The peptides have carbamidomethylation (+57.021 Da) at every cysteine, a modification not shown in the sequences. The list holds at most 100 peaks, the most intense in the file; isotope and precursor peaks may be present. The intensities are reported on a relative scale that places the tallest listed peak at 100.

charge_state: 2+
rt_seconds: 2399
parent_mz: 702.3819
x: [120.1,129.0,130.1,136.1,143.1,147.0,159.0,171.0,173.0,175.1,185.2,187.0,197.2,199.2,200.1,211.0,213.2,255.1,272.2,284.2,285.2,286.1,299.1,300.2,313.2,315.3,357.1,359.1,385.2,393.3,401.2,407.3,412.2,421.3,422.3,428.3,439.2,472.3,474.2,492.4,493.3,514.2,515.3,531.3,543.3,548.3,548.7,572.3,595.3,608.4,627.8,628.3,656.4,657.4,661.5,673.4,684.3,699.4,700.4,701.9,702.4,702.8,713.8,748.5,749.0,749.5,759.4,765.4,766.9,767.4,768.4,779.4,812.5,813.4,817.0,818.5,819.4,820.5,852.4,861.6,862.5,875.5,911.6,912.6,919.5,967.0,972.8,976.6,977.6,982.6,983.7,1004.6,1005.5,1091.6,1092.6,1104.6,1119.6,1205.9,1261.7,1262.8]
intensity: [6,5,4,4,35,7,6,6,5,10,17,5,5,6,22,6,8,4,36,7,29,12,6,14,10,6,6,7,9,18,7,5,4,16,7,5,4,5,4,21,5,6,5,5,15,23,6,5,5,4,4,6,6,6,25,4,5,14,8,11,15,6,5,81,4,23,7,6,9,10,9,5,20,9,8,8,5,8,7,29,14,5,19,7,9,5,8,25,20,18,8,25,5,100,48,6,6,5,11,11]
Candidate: AAGIDDISIYIPR
Match confidence: very strong
PTMs: none
Elemental formula: C63H102N16O20
Explained intensity: 49%
Bonds covered: 11 of 12
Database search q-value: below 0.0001
Measured neutral mass: 1402.749 Da
Matched peaks:
* 136.1 = Imm-Y
* 143.1 = b2
* 175.1 = y1
* 200.1 = b3
* 255.1 = y2-NH3
* 272.2 = y2
* 285.2 = a4
* 313.2 = b4
* 385.2 = y3
* 428.3 = b5
* 531.3 = y4-NH3
* 543.3 = b6
* 548.3 = y4
* 628.3 = a7
* 656.4 = b7
* 661.5 = y5
* 748.5 = y6
* 861.6 = y7
* 862.5 = y7 isotope
* 976.6 = y8
* 977.6 = y8 isotope
* 1091.6 = y9
* 1092.6 = y9 isotope
* 1104.6 = a11
* 1261.7 = y11
* 1262.8 = y11 isotope

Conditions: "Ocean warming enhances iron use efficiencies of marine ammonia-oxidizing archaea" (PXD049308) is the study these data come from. Source species: Nitrosopumilus maritimus SCM1. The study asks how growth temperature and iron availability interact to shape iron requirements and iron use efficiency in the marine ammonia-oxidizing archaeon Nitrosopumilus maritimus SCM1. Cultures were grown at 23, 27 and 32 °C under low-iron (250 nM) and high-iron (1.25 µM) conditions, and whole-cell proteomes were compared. Experimental condition: strain: SCM1; material: whole cells; medium: trace metal clean medium with 1 mM ammonia. Cleaved with trypsin. MS/MS acquired on Orbitrap Fusion. Fragments were measured at unit resolution, so match them within 0.5 m/z.